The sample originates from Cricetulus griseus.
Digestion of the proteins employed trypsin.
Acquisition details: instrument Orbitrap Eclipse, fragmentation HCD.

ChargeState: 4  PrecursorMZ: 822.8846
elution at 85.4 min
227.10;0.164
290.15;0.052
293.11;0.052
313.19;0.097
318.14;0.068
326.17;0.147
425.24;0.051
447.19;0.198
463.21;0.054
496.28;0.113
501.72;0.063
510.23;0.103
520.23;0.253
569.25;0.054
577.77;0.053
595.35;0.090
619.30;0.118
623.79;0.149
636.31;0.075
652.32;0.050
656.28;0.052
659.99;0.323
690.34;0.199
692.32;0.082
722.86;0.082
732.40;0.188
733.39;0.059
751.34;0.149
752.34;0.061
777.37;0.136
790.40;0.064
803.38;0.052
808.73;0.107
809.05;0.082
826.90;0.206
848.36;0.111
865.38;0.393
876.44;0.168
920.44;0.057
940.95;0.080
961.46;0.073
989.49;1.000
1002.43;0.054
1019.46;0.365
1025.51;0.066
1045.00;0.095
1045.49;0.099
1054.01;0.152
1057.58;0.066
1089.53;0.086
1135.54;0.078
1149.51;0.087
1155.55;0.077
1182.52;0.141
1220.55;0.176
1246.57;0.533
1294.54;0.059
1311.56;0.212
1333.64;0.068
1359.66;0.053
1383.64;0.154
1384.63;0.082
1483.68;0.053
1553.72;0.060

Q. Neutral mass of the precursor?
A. The calculation (m/z − 1.00728) × 4 returns 3287.509 Da.

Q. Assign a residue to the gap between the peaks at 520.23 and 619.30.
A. Measured gap 99.07 versus residue mass 99.07: a match to valine (V).

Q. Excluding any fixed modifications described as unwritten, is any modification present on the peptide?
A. Yes; carbamidomethylation on C2.

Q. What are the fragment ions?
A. 463.21 is y5; 520.23 is y6 +G; 619.30 is y7 +V; 690.34 is y8 +A; 920.44 is y10 +MV; 1149.51 is y13 +GGD; 1246.57 is y14 +P; 623.79 is y14++; 1383.64 is y15 +H; 692.32 is y15++; 1553.72 is y17 +AV; 777.37 is y17++; 826.90 is y18++ +V; 876.44 is y19++ +V; 940.95 is y20++ +E; 989.49 is y21++ +P; 659.99 is y21+++; 1054.01 is y22++ +E; 1135.54 is y23++ +Y; 808.73 is y25+++ +PG; 636.31 is b5; 751.34 is b6 +D; 865.38 is b7 +N; 1019.46 is b9 +PG; 510.23 is b9++; 1182.52 is b10 +Y; 1311.56 is b11 +E; 656.28 is b11++; 1045.00 is y22-H2O++; 1045.49 is y22-NH3++; 1155.55 is y24-NH3++; 848.36 is b7-NH3; 1002.43 is b9-NH3; 501.72 is b9-NH3++; 1294.54 is b11-NH3; 227.10 is int. EP; 293.11 is int. YE; 318.14 is int. PGY; 326.17 is int. PEV; 425.24 is int. PEVV; 447.19 is int. PGYE; 496.28 is int. PEVVA

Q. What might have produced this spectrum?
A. KC[+57.0215]FSIDNPGYEPEVVAVHPGGDMVAVGGSDGK
Conf.: 99%
Other contenders: none in contention